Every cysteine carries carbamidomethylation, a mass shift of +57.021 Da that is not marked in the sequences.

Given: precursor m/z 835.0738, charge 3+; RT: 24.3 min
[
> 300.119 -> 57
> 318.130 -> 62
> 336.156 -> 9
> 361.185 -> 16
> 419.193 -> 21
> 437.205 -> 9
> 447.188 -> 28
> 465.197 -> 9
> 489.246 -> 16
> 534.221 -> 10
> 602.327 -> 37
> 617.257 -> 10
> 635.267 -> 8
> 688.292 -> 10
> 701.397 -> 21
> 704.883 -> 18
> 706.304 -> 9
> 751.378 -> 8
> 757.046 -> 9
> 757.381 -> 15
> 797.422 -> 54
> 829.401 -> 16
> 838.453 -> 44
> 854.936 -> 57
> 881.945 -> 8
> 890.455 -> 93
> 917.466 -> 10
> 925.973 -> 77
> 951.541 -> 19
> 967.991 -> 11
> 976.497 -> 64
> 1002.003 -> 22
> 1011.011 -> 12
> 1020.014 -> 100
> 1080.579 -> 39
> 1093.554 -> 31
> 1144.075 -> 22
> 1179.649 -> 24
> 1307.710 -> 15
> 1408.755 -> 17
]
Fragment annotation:
| m/z | ion |
|---|---|
| 361.185 | y3 +GER |
| 489.246 | y4 +Q |
| 602.327 | y5 +L |
| 701.397 | y6 +V |
| 838.453 | y7 +H |
| 951.541 | y8 +I |
| 1080.579 | y9 +E |
| 1179.649 | y10 +V |
| 1307.710 | y11 +Q |
| 1408.755 | y12 +T |
| 704.883 | y12 2+ |
| 797.422 | y14 2+ +GQ |
| 854.936 | y15 2+ +D |
| 890.455 | y16 2+ +A |
| 925.973 | y17 2+ +A |
| 976.497 | y18 2+ +T |
| 1020.014 | y19 2+ +S |
| 1093.554 | y20 2+ +F |
| 1144.075 | y21 2+ +T |
| 318.130 | b3 +SET |
| 465.197 | b4 +F |
| 881.945 | y16-NH3 2+ |
| 917.466 | y17-NH3 2+ |
| 967.991 | y18-NH3 2+ |
| 1011.011 | y19-H2O 2+ |
| 300.119 | b3-H2O |
| 447.188 | b4-H2O |
| 534.221 | b5-H2O |
| 635.267 | b6-H2O |
| 706.304 | b7-H2O |
| 437.205 | a4 |
| 829.401 | prec-NH3 3+ |
| 336.156 | int. TFS |
Matches:
#1 SETFSTAADGQTQVEIHVLQGER - very strong
Chemical formula: C105H167N31O40; Error: +0.4 ppm; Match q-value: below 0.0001; Source protein: Chaperone protein DnaK (dnaK, A0AAE6KSK2); Taxon: Myxococcus xanthus; Stretches of unproven order: S1-E2, G10-Q11, G21-R23

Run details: Source species: Myxococcus xanthus DK 1622. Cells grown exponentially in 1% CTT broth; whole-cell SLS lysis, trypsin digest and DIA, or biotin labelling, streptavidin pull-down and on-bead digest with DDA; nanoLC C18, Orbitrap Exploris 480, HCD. The protein sample was treated with trypsin for digestion. Spectra from Orbitrap Exploris 480, fragmentation method HCD.